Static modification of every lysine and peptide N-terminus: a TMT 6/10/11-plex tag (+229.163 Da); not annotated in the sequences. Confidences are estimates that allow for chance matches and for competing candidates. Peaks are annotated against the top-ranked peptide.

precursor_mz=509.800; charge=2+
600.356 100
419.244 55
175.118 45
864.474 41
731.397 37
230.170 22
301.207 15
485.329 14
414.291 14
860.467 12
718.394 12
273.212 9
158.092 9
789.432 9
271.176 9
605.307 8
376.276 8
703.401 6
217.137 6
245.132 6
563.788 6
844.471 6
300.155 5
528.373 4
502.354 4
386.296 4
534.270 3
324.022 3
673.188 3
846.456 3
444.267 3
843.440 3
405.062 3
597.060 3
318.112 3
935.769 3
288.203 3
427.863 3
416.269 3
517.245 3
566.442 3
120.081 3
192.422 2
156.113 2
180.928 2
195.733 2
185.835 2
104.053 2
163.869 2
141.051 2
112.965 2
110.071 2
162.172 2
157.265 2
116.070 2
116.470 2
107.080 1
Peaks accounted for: Imm-M (104.05), y1-NH3 (158.09), y1 (175.12), int ML-CO (217.14), cleaved tag (230.17), int ML (245.13), y2-NH3 (271.18), a1 (273.21), y2 (288.20), int IAD (300.16), b1 (301.21), int ADM (318.11), a2 (386.30), b2 (414.29), y3 (419.24), b3 (485.33), y4-NH3 (517.25), y4 (534.27), b4 (600.36), y5 (605.31), a5 (703.40), y6 (718.39), b5 (731.40)
Candidates:
- AIADMLR: 0.99
Mods: only the fixed ones | Chemical formula: C41[13C]4H80N11[15N]O12S | Monoisotopic mass: 1017.5844 Da | Intensity explained: 72% | Species: Canis lupus | Measured neutral mass: 1017.585 Da | Order not shown by the fragments: none

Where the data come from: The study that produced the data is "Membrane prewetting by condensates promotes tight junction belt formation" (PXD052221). Organism: Canis lupus familiaris. Recorded for this sample: strain: MDCK-II. Protein digestion was performed with trypsin. The instrument used was Orbitrap Fusion Lumos.